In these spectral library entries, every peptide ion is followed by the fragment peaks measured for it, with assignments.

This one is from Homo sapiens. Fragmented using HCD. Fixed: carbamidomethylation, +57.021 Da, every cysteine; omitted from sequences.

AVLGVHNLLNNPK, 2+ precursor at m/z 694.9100
(110.0732,25) immonium H,(111.6865,19),(111.6932,13),(129.1042,76) y1-H2O,(130.0880,14) y1-NH3,(143.1196,45) a2,
(147.1149,18) y1,(159.1149,15),(171.1149,47) b2,(213.9951,19),(215.1421,24),(226.1585,26) y2-H2O,
(244.1685,100) y2,(249.1003,47),(255.0220,27),(284.0130,24),(313.0286,28),(332.2000,28),
(341.1859,16) y3-NH3,(341.2236,25) b4,(358.2142,14) y3,(362.1873,25),(417.2221,18),(445.2877,17),
(446.7751,36),(472.2553,15) y4,(475.2700,25) y8²⁺,(559.3145,17),(577.3586,21) b6,(585.3390,15) y5,
(609.8548,19) y11²⁺,(698.4330,20) y6,(706.3673,17),(707.3476,18),(734.3783,21),(812.4760,61) y7,
(857.1234,14),(932.5150,16) y8-NH3,(949.5317,62) y8,(1146.6592,20)
Match confidence: 99%

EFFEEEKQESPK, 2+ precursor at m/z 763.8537
(120.0807,100) immonium F,(129.1021,37) y1-H2O,(130.0859,7) y1-NH3,(147.1124,18) y1,(226.1542,17) y2-H2O,(231.1129,21),
(241.0818,9),(244.1647,79) y2,(249.1226,97) a2,(259.0880,6),(259.1075,15) b2-H2O,(277.1175,86) b2,
(312.1183,9),(330.1292,8),(331.1967,40) y3,(378.1817,7),(401.1663,9),(406.1711,28) b3-H2O,
(424.1840,13) b3,(460.2379,8) y4,(478.7400,6) y8-H2O²⁺,(535.2089,9),(543.2596,10) y9-H2O²⁺,(552.2633,12) y9²⁺,
(588.2987,19) y5,(616.7913,9) y10-H2O²⁺,(625.7975,55) y10²⁺,(699.3281,17) y11²⁺,(716.3873,30) y6,(729.3828,9),
(745.8395,14),(754.8456,99) p-H2O²⁺,(845.4370,28) y7,(956.4741,8) y8-H2O,(974.4768,41) y8,(1085.5063,11) y9-H2O,
(1103.5199,37) y9,(1196.5109,8) b9,(1250.5868,26) y10,(1283.5330,11) b10
Match confidence: 99%